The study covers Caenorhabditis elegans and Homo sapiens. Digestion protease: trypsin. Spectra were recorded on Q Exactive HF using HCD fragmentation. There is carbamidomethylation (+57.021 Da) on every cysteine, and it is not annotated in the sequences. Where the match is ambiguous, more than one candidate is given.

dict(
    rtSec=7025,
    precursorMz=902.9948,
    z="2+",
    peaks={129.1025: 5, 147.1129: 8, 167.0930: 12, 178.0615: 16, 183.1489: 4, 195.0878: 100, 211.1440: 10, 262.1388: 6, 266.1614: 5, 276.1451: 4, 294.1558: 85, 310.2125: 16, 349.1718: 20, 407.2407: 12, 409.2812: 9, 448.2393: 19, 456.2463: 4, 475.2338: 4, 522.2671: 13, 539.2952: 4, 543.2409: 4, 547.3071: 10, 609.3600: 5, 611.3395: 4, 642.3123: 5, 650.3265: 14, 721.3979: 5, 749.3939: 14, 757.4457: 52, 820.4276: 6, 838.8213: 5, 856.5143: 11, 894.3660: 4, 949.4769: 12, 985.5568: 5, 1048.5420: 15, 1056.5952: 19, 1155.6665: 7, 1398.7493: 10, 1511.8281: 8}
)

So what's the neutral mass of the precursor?
1803.975 Da; that is (m/z − 1.00728) times 2.

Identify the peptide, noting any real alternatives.
GHVIDQVAEVPLVVSDK
Match probability: 99%

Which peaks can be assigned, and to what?
b_2 195.0878, b_3 294.1558, y_7 757.4457, y_3 349.1718, y_4 448.2393, y_10 1056.5952, internal VPL 310.2125, b_10 1048.5420, b_7 749.3939, b_6 650.3265, b_5 522.2671, b_4 407.2407, b_9 949.4769, a_2 167.0930, y_8 856.5143, y_13 1398.7493, internal PL 211.1440, y_5 547.3071, internal VPLV 409.2812, y_14 1511.8281, y_1 147.1129, y_11 1155.6665, y_2 262.1388, b_8 820.4276, a_7 721.3979, y_1-H2O 129.1025, y_9 985.5568, a_3 266.1614, b_3-H2O 276.1451, internal VIDQ 456.2463, internal PLVVSD 611.3395, internal PL-CO 183.1489

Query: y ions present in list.
y1, y2, y3, y4, y5, y7, y8, y9, y10, y11, y13 and y14.

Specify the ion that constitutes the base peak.
Identity of m/z 195.0878: b_2 - the first 2 residues (GH), charge 1+.

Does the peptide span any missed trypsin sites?
Missed cleavages: none.